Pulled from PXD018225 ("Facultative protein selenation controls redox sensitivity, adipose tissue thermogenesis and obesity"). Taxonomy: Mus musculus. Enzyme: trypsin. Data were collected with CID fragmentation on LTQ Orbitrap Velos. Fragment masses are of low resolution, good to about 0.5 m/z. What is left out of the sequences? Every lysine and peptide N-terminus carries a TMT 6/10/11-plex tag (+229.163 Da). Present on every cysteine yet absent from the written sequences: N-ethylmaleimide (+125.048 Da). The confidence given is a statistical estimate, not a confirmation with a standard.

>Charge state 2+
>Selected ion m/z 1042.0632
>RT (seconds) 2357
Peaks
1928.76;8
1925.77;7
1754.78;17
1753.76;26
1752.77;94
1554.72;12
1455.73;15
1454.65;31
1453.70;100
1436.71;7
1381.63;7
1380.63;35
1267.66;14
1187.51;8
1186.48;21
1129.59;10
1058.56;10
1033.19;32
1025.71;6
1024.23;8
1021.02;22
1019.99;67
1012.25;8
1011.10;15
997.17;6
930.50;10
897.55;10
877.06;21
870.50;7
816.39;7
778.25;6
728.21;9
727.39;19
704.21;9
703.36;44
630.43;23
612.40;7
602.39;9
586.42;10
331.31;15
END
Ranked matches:
1) TPTTPGLGAQNLPNGYPR (almost certain)
PTMs: only the fixed ones | Molecular formula: C89[13C]4H148N25[15N]O28 | Calculated mass: 2082.1061 Da | Share of listed intensity explained: 76% | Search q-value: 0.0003 | Neutral mass: 2082.112 Da | Order not shown by the fragments: P2-T3, G6-L7, P13-R18
Peaks accounted for: 703.36 = y6 | 816.39 = y7 +L | 930.50 = y8 +N | 1058.56 = y9 +Q | 1129.59 = y10 +A | 1186.48 = y11 +G | 1453.70 = y14 +PGL | 1554.72 = y15 +T | 778.25 = y15++ | 1752.77 = y17 +PT | 877.06 = y17++ | 331.31 = b1 +T | 630.43 = b4 +PTT | 727.39 = b5 +P | 897.55 = b7 +GL | 1025.71 = b9 +GA | 1267.66 = b11 +QN | 1380.63 = b12 +L | 1436.71 = y14-NH3 | 612.40 = b4-H2O | 602.39 = a4 | 1033.19 = precursor-H2O++ | 704.21 = y6 isotope | 728.21 = b5 isotope | 1187.51 = y11 isotope | 1381.63 = b12 isotope | 1454.65 = y14 isotope | 1753.76 = y17 isotope